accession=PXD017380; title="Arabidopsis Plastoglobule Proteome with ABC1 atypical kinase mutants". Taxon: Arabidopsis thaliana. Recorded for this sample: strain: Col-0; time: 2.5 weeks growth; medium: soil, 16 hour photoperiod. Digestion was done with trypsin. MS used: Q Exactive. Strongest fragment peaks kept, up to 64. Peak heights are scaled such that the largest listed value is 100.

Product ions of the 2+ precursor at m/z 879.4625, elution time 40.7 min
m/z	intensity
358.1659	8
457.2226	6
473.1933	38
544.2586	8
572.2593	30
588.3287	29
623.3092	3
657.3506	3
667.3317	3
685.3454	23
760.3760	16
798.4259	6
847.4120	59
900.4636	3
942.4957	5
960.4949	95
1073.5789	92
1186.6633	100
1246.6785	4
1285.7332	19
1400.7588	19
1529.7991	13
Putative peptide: DIEDVLILSGDHLYR 0.99
Modified residues: none
Chemical formula: C78H124N20O26
Calculated monoisotopic mass: 1756.8996 Da
Error: +6.2 ppm
Backbone bonds with an ion: 9 of 14
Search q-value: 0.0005
Measured neutral mass: 1756.910 Da
Residues the ladder does not order: D1-I2, G10-D11, H12-R15
Annotation:
m/z 1186.6633: y10
m/z 960.4949: y8
m/z 1073.5789: y9
m/z 847.4120: y7
m/z 473.1933: b4
m/z 572.2593: b5
m/z 588.3287: y4
m/z 685.3454: b6
m/z 1285.7332: y11
m/z 1400.7588: y12
m/z 760.3760: y6
m/z 1529.7991: y13
m/z 358.1659: b3
m/z 798.4259: b7
m/z 657.3506: a6
m/z 667.3317: b6-H2O